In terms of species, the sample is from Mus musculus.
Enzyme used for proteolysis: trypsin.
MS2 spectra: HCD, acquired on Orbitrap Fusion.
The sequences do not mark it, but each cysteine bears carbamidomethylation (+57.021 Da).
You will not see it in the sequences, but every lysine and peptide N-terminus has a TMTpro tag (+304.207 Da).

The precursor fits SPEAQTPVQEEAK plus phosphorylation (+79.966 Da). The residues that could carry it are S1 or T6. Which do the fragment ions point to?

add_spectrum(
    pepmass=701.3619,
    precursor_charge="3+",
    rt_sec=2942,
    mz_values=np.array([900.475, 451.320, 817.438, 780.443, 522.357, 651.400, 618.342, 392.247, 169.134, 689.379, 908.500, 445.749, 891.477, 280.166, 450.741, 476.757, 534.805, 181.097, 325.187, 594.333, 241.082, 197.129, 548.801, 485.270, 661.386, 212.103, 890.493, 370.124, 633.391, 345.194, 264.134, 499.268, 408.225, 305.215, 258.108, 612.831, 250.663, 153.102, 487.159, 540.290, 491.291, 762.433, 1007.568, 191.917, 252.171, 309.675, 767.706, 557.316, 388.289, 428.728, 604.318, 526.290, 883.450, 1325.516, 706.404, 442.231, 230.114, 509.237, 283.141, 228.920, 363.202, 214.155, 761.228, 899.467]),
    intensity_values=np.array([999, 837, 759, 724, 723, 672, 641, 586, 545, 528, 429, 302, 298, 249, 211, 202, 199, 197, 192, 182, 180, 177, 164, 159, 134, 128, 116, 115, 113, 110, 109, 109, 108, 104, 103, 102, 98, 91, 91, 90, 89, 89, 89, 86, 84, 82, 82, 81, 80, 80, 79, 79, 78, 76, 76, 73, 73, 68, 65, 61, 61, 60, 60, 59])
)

A modification at T6 accounts for b1 at 392.247, b3 at 618.342 and b5 at 817.438, whereas one at S1 does not. T6 is the modified position, so the peptide reads SPEAQT[Phospho]PVQEEAK.

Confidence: confident
Marked peaks: 451.320 -> y1, 522.357 -> y2, 651.400 -> y3, 780.443 -> y4, 908.500 -> y5, 1007.568 -> y6, 392.247 -> b1, 618.342 -> b3, 689.379 -> b4, 817.438 -> b5, 633.391 -> y3-H2O, 762.433 -> y4-H2O, 890.493 -> y5-H2O, 891.477 -> y5-NH3, 445.749 -> y5-H2O²⁺, 594.333 -> y8-H3PO4²⁺, 900.475 -> b6-H3PO4, 661.386 -> a4, 169.134 -> int(PV-CO), 197.129 -> int(PV), 230.114 -> int(QE-CO), 258.108 -> int(QE), 325.187 -> int(PVQ), 305.215 -> whole tag